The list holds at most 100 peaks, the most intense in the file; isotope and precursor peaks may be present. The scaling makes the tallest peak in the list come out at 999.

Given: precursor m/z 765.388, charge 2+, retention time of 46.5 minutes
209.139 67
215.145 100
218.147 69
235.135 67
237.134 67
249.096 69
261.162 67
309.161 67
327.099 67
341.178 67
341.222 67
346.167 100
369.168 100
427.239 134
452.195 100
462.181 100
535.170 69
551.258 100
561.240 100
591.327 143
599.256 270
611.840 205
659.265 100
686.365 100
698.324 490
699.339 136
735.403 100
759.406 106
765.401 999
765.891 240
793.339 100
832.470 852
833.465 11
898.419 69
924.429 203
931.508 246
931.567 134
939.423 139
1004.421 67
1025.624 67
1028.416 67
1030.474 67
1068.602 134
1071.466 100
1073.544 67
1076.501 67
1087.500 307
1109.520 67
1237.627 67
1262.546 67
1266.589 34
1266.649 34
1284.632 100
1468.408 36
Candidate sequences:
1) FADQHVPGSPFTVK [fairly confident]
Modifications: none
Elemental formula: C71H104N18O20
Calculated mass: 1528.7674 Da
Matched intensity: 30%
Cleavages seen: 5 of 13
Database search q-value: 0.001
Measured neutral mass: 1528.761 Da
Residues the ladder does not order: F1-Q4, G8-S9, P10-K14
Labelled peaks: y7 (735.403) | y8 (832.470) | y9 (931.508) | y10 (1068.602) | b5 (599.256) | b6 (698.324) | b9 (939.423) | b12-18 (1266.589)

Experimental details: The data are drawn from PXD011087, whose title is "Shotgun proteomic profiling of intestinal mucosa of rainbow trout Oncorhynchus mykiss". The sample material stems from Oncorhynchus mykiss. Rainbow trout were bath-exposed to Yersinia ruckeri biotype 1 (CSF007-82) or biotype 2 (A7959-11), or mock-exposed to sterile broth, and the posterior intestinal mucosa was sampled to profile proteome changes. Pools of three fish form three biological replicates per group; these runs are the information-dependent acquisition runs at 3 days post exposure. Experimental condition: material: posterior intestinal mucosa; treatment: Yersinia ruckeri biotype 2 (A7959-11) bath exposure; time: 3 days post exposure; extract: FASP tryptic digest. enzyme=trypsin. Instrument for these spectra: TripleTOF 5600.